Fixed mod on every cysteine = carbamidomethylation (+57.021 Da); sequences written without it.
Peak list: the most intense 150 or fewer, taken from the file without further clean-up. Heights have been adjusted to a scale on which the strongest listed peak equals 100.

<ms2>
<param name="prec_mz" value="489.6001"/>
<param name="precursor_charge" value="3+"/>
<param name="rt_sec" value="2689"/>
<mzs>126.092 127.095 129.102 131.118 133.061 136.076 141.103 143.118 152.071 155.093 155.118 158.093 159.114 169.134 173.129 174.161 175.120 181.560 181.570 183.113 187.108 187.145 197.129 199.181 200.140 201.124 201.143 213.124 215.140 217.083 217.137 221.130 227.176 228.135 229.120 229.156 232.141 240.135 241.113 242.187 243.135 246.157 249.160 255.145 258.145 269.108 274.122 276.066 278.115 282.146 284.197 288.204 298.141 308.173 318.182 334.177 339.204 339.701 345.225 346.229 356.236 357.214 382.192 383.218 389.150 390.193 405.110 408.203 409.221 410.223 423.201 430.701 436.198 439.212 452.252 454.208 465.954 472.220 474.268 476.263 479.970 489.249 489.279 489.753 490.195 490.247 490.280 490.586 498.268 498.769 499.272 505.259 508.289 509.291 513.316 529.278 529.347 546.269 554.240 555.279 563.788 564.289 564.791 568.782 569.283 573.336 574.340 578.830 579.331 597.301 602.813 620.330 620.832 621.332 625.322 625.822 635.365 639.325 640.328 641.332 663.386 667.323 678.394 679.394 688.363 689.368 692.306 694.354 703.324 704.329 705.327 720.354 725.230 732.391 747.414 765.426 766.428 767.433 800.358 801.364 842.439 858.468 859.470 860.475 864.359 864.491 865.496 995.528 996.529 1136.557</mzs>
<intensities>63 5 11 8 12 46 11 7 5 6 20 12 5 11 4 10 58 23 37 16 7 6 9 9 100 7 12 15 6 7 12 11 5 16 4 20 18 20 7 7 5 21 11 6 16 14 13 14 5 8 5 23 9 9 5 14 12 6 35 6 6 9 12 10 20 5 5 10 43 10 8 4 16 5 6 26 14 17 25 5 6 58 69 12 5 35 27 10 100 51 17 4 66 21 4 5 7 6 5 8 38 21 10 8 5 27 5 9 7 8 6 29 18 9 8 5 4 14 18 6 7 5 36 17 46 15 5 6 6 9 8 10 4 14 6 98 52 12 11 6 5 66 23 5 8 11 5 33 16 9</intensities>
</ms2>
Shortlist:
* NIIMHK(+42.01)DVEIGR (confidence 0.99)
Mods: acetylation on K6; Chemical formula: C63H107N19O19S; Theoretical neutral mass: 1465.7711 Da; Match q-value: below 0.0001; From protein: DNA-directed RNA polymerase III subunit RPC2 (RET1, P22276); Organism: Saccharomyces cerevisiae; Neutral mass: 1465.778 Da
Peak labels:
* 175.120 = y1 +R
* 232.141 = y2 +G
* 345.225 = y3 +I
* 474.268 = y4 +E
* 573.336 = y5 +V
* 688.363 = y6 +D
* 858.468 = y7 +K(+42.01)
* 995.528 = y8 +H
* 498.268 = y8++
* 563.788 = y9++ +M
* 620.330 = y10++ +I
* 228.135 = b2 +NI
* 158.093 = y1-NH3
* 555.279 = y9-NH3++
* 439.212 = b7-NH3++
* 200.140 = a2
* 382.192 = internal-IMH
* 423.201 = internal-HK(+42.01)D
* 554.240 = internal-MHK(+42.01)D
* 126.092 = imm K(ac)-NH3
* 143.118 = imm K(ac)
* 127.095 = imm K(ac)-NH3 M+1
* 201.143 = a2 M+1
* 346.229 = y3 M+1
* 498.769 = y8++ M+1
* 499.272 = y8++ M+2
* 564.289 = y9++ M+1
* 564.791 = y9++ M+2
* 574.340 = y5 M+1
* 620.832 = y10++ M+1
* 621.332 = y10++ M+2
* 689.368 = y6 M+1
* 859.470 = y7 M+1
* 860.475 = y7 M+2
* 996.529 = y8 M+1

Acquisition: The analysed material came from Saccharomyces cerevisiae. The sample: material: cells; medium: medium lacking leucine and uracil. The peptides result from digestion with trypsin. Fragmentation was carried out by HCD, with Orbitrap Eclipse as the instrument.